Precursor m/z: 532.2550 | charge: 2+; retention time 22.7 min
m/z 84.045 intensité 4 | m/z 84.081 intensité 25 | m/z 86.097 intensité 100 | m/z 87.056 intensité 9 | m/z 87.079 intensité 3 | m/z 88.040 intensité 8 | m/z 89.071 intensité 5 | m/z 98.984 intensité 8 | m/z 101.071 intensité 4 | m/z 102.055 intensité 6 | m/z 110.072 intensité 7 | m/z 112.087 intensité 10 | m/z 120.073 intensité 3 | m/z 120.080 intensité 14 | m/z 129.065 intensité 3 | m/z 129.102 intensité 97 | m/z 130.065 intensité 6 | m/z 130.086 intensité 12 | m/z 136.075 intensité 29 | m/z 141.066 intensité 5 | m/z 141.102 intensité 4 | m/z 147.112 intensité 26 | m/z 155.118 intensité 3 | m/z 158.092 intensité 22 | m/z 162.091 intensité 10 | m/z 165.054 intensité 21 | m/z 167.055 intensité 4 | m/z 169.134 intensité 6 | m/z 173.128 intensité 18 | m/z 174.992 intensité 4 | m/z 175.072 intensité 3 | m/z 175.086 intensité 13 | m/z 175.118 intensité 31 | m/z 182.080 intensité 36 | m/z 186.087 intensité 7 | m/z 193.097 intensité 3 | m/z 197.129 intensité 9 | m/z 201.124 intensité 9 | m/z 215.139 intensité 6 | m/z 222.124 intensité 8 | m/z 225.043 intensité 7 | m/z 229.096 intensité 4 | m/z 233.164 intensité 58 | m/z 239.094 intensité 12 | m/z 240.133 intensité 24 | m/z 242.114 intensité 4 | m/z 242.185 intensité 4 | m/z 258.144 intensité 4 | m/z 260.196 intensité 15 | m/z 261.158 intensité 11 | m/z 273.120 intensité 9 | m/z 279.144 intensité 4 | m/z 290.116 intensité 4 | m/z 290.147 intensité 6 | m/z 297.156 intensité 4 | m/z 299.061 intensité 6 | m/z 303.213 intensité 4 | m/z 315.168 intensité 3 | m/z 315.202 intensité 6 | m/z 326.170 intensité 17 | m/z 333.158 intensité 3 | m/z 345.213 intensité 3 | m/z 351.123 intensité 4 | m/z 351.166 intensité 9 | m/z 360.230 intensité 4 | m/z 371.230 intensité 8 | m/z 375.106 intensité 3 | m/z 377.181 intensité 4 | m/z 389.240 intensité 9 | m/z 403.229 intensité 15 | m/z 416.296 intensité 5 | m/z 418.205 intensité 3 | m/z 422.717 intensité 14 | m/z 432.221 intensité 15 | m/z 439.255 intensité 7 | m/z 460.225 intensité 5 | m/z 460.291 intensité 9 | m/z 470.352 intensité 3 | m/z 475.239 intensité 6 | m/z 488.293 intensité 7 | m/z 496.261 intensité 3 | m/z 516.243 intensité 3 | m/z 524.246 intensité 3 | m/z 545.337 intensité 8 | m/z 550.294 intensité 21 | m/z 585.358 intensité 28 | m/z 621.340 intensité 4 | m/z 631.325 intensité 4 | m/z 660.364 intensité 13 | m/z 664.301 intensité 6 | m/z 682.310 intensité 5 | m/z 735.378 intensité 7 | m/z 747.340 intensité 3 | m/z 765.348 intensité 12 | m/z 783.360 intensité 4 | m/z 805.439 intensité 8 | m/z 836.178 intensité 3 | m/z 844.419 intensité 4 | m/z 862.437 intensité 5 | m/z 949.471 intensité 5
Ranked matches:
  LSEGHSATVY - 0.95
Elemental formula: C46H70N12O17
Explained intensity: 22%
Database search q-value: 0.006
Observed mass: 1062.495 Da
Explained peaks:
E-H2O immonium	84.05
L/I immonium	86.10
E immonium	102.06
H immonium	110.07
Y immonium	136.08
a2	173.13
y1	182.08
b2	201.12
b5	524.25
b7-H2O	664.30
b7	682.31
b8-H2O	765.35
b8	783.36

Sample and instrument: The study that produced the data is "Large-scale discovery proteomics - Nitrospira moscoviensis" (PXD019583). Taxon: Nitrospira moscoviensis. Sample details: run type: fraction series; strain: M-1; genome: NZ_CP011801.1; material: cells; medium: NOB mineral salts medium with nitrite; setting: membrane bioreactor, steady state; extract: soluble protein fraction, high pH reversed-phase fractionated; fraction: high pH fraction 2. enzyme=trypsin. Which instrument? Q Exactive.